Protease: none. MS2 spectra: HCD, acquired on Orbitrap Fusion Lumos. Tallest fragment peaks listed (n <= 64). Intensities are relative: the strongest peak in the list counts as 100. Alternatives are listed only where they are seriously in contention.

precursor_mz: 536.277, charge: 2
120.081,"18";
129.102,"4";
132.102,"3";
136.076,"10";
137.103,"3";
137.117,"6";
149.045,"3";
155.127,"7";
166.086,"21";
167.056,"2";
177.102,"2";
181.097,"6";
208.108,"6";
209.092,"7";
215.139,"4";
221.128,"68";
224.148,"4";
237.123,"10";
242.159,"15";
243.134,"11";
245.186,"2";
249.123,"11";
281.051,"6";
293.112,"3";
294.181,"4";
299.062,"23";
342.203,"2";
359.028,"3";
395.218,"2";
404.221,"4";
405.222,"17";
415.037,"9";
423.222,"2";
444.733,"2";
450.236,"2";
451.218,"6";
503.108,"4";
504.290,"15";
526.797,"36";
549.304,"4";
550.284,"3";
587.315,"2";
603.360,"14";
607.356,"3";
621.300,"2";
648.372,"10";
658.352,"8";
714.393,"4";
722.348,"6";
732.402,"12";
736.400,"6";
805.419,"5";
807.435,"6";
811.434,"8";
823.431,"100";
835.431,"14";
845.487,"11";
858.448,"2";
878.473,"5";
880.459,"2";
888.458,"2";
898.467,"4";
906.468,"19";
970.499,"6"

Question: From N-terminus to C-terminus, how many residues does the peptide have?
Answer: Length: 9 residues.

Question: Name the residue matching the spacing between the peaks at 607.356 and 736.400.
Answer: A difference of 129.044 is observed; it matches glutamate (E), residue mass 129.043.

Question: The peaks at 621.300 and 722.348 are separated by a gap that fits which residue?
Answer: A difference of 101.048 is observed; it matches threonine (T), residue mass 101.048.

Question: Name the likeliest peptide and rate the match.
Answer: TFSERTLAF (0.99)

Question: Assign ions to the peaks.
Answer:
120.081,imm F
166.086,y(1)
215.139,int(TL)
221.128,a(2)
237.123,y(2)
249.123,b(2)
444.733,b(8)-H2O++
607.356,y(5)
621.300,b(5)
722.348,b(6)
736.400,y(6)
805.419,y(7)-H2O
807.435,a(7)
823.431,y(7)
835.431,b(7)
878.473,a(8)
888.458,b(8)-H2O
906.468,b(8)
970.499,y(8)

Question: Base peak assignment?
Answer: It is y(7) at m/z 823.431: the last 7 residues (SERTLAF), charge 1+.

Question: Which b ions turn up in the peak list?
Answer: b2, b5, b6, b7 and b8.

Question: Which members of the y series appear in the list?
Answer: y1, y2, y5, y6, y7 and y8.

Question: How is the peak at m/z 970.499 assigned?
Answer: The signal at m/z 970.499 corresponds to y(8), namely the last 8 residues (FSERTLAF), charge 1+.